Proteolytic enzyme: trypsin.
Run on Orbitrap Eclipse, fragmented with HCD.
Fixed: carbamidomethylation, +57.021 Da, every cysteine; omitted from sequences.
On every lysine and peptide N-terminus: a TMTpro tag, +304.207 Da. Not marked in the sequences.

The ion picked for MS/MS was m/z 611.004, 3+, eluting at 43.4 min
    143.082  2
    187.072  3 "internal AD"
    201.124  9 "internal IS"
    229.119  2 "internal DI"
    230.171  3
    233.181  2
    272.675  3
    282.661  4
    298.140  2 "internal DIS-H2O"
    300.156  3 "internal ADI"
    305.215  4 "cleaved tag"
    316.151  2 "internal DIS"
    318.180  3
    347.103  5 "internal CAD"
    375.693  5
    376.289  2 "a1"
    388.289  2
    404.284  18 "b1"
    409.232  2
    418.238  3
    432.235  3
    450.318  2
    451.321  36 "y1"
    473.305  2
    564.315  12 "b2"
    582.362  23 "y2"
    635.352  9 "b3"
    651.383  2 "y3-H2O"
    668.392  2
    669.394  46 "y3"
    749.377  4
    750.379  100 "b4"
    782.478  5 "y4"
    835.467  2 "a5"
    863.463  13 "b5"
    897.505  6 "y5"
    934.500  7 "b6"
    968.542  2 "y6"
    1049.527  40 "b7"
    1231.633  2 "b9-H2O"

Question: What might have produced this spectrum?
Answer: VCADIADISMK [99%]

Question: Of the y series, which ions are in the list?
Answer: y1, y2, y3, y4, y5 and y6.

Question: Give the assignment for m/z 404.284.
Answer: You are looking at b1 at m/z 404.284, which corresponds to the first residue (V), charge 1+.

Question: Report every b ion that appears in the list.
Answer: b1, b2, b3, b4, b5, b6 and b7.

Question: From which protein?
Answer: mRNA cap guanine-N(7) methyltransferase (Rnmt, Q9D0L8), residues 213 to 223.